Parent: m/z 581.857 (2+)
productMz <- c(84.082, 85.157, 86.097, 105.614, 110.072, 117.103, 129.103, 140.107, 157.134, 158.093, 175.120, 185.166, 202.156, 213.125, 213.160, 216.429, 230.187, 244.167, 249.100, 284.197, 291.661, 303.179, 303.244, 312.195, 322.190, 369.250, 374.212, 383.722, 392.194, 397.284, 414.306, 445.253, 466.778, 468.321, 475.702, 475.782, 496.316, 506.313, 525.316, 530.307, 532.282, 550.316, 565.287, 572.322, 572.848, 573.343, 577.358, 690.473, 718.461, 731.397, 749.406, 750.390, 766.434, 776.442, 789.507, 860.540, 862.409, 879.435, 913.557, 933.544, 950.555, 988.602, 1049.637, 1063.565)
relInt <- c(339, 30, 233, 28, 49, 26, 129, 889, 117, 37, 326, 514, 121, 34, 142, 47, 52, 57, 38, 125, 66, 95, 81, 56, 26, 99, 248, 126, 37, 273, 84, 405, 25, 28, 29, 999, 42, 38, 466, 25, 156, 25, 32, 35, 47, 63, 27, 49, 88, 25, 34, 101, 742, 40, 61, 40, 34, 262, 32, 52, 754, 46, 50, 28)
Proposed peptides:
* LVK(prop)K(prop)HAAQR [90%]
Calculated monoisotopic mass: 1161.6982 Da
Matched intensity: 67%
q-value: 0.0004
From protein: Peptidyl-prolyl cis-trans isomerase FKBP8 (FKBP8, Q14318)
Species: Homo sapiens
Residues whose order the peaks leave open: none
Fragment assignments: immonium L/I (86.10) | immonium H (110.07) | y1-NH3 (158.09) | y1 (175.12) | a2 (185.17) | b2 (213.16) | VK(prop) internal (284.20) | y5^2 (291.66) | y2 (303.18) | K(prop)H internal (322.19) | K(prop)K(prop) internal (369.25) | y3 (374.21) | y6^2 (383.72) | b3 (397.28) | y4 (445.25) | VK(prop)K(prop) internal (468.32) | y7^2 (475.78) | K(prop)K(prop)H internal (506.31) | y8^2 (525.32) | y5-NH3 (565.29) | prec-H2O^2 (572.85) | prec-NH3^2 (573.34) | a5 (690.47) | b5 (718.46) | y6-NH3 (749.41) | y6 (766.43) | b6 (789.51) | b7 (860.54) | y7 (950.56) | b8 (988.60) | y8 (1049.64)

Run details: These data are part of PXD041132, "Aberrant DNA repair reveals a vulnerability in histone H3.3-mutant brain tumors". The sample was obtained from Homo sapiens. Total extracts run on SDS-PAGE; histone and SNAP-H3.3 bands excised, propionylated, trypsin digested, C8 StageTip cleaned; C18 nanoLC 50-min gradient, Q Exactive HF DDA top10. Sample conditions: strain: U2OS; material: cells (histone gel bands from total extract). Protease used: trypsin. Note that the data were acquired on Q Exactive HF with HCD fragmentation.